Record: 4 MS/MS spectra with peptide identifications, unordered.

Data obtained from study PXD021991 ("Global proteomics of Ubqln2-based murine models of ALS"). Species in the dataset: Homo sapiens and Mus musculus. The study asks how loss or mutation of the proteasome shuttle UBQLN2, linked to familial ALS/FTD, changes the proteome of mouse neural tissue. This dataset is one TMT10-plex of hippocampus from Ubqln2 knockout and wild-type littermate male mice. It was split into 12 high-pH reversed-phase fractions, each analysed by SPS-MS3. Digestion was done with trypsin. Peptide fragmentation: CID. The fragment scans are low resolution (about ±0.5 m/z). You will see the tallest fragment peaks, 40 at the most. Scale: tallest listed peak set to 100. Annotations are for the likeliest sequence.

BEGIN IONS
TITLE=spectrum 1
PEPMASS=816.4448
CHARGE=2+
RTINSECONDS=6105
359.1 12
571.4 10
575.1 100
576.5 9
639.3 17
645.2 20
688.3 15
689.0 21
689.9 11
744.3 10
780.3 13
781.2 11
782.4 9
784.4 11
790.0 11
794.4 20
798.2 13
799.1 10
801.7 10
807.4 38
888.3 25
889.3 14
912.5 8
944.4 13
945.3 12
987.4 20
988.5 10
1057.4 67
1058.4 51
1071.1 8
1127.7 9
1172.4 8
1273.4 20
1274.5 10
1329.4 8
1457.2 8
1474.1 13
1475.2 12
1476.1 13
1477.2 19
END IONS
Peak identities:
  645.2 y6
  744.3 y7 +V
  944.4 y9 +EA
  1057.4 y10 +L
  1172.4 y11 +D
  359.1 b1 +(tmt)-E
  575.1 b3 +TD
  688.3 b4 +L
  888.3 b6 +EA
  987.4 b7 +V
  798.2 y8-NH3
  807.4 precursor-H2O^2+
  889.3 b6 isotope
  988.5 b7 isotope
Leading candidate: (tmt)-ETDLEAVATAVQR [99%]

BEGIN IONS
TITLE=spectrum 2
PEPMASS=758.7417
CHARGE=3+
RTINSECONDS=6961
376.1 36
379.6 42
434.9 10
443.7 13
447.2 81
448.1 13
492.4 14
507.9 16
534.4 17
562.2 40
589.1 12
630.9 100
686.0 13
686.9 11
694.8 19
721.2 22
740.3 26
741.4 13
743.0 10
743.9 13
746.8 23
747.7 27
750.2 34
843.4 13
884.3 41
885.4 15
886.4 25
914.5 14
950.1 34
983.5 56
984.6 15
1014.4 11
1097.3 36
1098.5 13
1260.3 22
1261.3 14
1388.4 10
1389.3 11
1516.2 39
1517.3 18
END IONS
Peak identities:
  376.1 y1 +K(tmt)
  447.2 y2 +A
  562.2 y3 +D
  379.6 y5^2+ +PV
  886.4 y6 +Q
  443.7 y6^2+
  1014.4 y7 +Q
  507.9 y7^2+
  589.1 y8^2+ +Y
  721.2 b5
  884.3 b6 +Y
  983.5 b7 +V
  1097.3 b8 +N
  630.9 b9^2+ +Y
  694.8 b10^2+ +Q
  914.5 b14^2+
  950.1 b15^2+ +A
  740.3 y5-H2O
  448.1 y2 isotope
  741.4 y5-H2O isotope
  885.4 b6 isotope
  984.6 b7 isotope
  1098.5 b8 isotope
Leading candidate: (tmt)-SLGYAYVNYQQPVDAK(tmt) [99%]

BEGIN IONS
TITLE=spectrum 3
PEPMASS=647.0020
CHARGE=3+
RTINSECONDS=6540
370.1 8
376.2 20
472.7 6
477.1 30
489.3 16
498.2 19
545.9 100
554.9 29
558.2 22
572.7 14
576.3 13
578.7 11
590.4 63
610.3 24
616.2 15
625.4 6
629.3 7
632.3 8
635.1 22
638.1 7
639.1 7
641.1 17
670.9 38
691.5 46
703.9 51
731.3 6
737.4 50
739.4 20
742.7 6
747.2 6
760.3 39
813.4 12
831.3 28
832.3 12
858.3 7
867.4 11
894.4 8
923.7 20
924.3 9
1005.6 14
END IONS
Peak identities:
  558.2 y5
  760.3 y7 +DS
  831.3 y8 +A
  472.7 y9^2+ +I
  625.4 y12^2+ +GFT
  747.2 b6
  894.4 b7 +F
  498.2 b8^2+ +T
  554.9 b9^2+ +I
  590.4 b10^2+ +A
  691.5 b12^2+ +DS
  616.2 y12-H2O^2+
  489.3 b8-H2O^2+
  545.9 b9-H2O^2+
  641.1 precursor-H2O^3+
  832.3 y8 isotope
Leading candidate: (tmt)-GAQGFGFTIADSPTGQR [90%]

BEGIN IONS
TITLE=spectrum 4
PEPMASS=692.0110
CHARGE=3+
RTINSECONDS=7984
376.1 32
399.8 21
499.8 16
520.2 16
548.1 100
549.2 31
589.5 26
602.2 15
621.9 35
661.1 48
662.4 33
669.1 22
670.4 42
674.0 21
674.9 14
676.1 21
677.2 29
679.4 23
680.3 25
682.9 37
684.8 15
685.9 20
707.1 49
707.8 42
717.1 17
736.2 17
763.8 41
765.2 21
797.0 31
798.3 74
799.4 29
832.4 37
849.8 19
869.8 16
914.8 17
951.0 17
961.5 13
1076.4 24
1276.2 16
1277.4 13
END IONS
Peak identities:
  548.1 y4
  661.1 y5 +L
  798.3 y6 +H
  399.8 y6^2+
  499.8 y8^2+ +TV
  621.9 y10^2+ +ED
  679.4 y11^2+ +D
  602.2 b3 +(tmt)-MLQ
  717.1 b4 +D
  832.4 b5 +D
  961.5 b6 +E
  1076.4 b7 +D
  589.5 b8^2+ +T
  707.1 b10^2+ +VH
  763.8 b11^2+ +L
  685.9 precursor-H2O^3+
  549.2 y4 isotope
  799.4 y6 isotope
Leading candidate: (tmt)-MLQDDEDTVHLPFER [99%]